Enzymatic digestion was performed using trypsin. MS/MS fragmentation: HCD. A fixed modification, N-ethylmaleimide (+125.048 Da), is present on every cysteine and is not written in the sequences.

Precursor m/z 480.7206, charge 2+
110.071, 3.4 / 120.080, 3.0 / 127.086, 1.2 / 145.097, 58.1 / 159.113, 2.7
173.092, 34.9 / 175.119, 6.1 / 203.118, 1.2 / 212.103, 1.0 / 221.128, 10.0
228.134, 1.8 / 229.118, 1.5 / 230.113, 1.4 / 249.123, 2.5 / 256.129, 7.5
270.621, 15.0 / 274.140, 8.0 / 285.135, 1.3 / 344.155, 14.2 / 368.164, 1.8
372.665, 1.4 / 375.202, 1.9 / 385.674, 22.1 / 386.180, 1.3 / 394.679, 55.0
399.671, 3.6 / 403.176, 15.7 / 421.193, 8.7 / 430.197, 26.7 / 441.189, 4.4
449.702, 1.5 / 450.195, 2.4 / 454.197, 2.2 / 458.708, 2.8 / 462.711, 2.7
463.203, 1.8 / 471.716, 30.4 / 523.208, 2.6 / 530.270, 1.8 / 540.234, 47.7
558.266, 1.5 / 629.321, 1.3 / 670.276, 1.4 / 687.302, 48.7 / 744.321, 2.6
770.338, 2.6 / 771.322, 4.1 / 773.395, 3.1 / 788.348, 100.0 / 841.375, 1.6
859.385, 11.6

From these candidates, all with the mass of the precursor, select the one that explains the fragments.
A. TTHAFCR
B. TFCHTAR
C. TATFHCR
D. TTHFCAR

Answer C: TATFHCR. Number of matched b and y ions: 5 for A, 4 for B, 12 for C and 3 for D.

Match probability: 99%
Ion assignments: H immonium at 110.071, F immonium at 120.080, a2 at 145.097, b2 at 173.092, y1 at 175.119, int TF-CO at 221.128, int TF at 249.123, b3-H2O at 256.129, b3 at 274.140, int FH at 285.135, y4++ at 344.155, y5-H2O++ at 385.674, int TFH at 386.180, y5++ at 394.679, y2 at 403.176, y6-H2O++ at 421.193, y6++ at 430.197, parent-H2O++ at 471.716, y3-NH3 at 523.208, a5 at 530.270, y3 at 540.234, b5 at 558.266, y4-NH3 at 670.276, y4 at 687.302, y5-H2O at 770.338, y5-NH3 at 771.322, y5 at 788.348, y6-H2O at 841.375, y6 at 859.385